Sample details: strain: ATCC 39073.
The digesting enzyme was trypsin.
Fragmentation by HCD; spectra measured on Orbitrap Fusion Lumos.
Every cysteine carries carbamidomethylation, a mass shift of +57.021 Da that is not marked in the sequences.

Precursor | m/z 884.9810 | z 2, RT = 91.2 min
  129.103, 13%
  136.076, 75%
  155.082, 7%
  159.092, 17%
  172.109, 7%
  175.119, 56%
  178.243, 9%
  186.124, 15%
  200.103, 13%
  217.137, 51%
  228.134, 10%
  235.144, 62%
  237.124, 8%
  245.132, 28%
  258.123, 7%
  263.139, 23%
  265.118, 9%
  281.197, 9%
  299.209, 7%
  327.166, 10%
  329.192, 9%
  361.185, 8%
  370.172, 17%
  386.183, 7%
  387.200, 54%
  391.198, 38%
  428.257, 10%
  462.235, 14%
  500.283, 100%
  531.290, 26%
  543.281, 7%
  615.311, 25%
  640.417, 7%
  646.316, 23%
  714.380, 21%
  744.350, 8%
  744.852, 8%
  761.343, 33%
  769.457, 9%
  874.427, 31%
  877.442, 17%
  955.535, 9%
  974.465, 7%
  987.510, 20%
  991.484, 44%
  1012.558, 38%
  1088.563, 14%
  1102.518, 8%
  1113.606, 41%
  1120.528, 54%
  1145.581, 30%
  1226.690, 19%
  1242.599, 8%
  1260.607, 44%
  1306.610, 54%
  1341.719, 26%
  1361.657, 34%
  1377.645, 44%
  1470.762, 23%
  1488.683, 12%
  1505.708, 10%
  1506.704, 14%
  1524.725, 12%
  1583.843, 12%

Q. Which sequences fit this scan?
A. GKLEDLTGWEVIVGPR - near certain

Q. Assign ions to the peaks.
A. 175.119 is y1, 329.192 is y3, 640.417 is y6, 769.457 is y7, 955.535 is y8, 1012.558 is y9, 1113.606 is y10, 1226.690 is y11, 1470.762 is y13, 1583.843 is y14, 186.124 is b2, 299.209 is b3, 543.281 is b5, 1341.719 is b12, 281.197 is b3-H2O, 159.092 is imm. W
Probable co-eluting peptide: YVQAWENYVDLPDR, 2+, precursor 884.42. Ions: 263.139 is b2, 387.200 is y3, 391.198 is b3, 462.235 is b4, 500.283 is y4, 615.311 is y5, 714.380 is y6, 877.442 is y7, 991.484 is y8, 1120.528 is y9, 1306.610 is y10, 1377.645 is y11, 1505.708 is y12